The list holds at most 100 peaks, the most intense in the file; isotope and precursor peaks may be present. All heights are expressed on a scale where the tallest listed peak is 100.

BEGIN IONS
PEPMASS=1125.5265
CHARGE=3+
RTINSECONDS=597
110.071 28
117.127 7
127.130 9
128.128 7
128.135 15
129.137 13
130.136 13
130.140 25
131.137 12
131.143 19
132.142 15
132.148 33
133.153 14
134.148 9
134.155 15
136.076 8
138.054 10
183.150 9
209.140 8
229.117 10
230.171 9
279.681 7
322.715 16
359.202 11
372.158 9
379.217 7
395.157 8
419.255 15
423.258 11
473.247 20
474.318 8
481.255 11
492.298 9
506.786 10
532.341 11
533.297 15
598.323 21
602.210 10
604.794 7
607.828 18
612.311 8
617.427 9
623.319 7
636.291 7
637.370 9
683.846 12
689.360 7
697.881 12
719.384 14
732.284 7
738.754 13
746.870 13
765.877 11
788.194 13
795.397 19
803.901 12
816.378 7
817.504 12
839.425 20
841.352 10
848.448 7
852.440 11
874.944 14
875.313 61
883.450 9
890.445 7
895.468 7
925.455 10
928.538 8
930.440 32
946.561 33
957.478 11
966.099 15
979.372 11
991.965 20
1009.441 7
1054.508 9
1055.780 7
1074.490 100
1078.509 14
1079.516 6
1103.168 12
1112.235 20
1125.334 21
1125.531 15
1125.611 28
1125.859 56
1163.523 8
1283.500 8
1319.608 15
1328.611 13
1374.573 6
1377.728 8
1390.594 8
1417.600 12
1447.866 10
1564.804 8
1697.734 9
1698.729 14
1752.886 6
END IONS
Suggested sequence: (tmtpro)-NIIEATHMYDNAAEAC(cam)STTEEVFNSPR, probability 0.99
PTMs: a TMTpro tag on the N-terminus and carbamidomethylation on C16; Molecular formula: C136[13C]7H221N37[15N]2O51S2; Calculated mass: 3373.5516 Da; Backbone bonds with an ion: 13 of 26; From protein: Rho GTPase-activating protein 35 (ARHGAP35, Q9NRY4); Protein positions: 946-972; Taxon: Homo sapiens; Measured neutral mass: 3373.558 Da; Order not shown by the fragments: I3-T6, H7-M8, E14-T18, T19-E21, V22-F23, S25-R27
Peak labels: parent³⁺ iso1 at 1125.859; b_6 at 946.561; reporter ion at 132.148; b_14-H2O²⁺ at 930.440; immonium H at 110.071; reporter ion at 130.140; y_4 at 473.247; b_12²⁺ at 839.425; reporter ion at 131.143; b_11-NH3²⁺ at 795.397; b_8²⁺ at 607.828; reporter ion at 128.135; b_1 at 419.255; b_7-H2O²⁺ at 533.297; b_21-H2O²⁺ at 1319.608; reporter ion at 132.142; reporter ion at 134.155; parent³⁺ at 1125.531; y_9 at 1078.509; y_15 iso1 at 1698.729; b_13²⁺ at 874.944; reporter ion at 133.153; y_6 at 719.384; b_10²⁺ at 746.870; b_21²⁺ at 1328.611; reporter ion at 130.136; reporter ion at 129.137; b_11²⁺ at 803.901; reporter ion at 131.137; y_3 at 359.202; b_2 at 532.341; reporter ion at 134.148; y_15 at 1697.734; reporter ion at 127.130; a_3 at 617.427; immonium Y at 136.076; b_6-H2O at 928.538; b_9 at 1377.728; b_9²⁺ at 689.360; reporter ion at 128.128; y_9 iso1 at 1079.516

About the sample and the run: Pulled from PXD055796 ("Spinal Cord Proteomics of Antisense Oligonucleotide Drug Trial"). Taxon: Homo sapiens. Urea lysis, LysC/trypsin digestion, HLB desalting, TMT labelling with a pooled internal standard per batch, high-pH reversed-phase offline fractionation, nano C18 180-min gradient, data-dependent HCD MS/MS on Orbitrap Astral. The sample: run type: fraction series; material: spinal cord tissue; extract: high-pH reversed-phase peptide fraction; fraction: 56. Digestion protease: trypsin. Instrument used: Orbitrap Astral. Fragmentation used: HCD.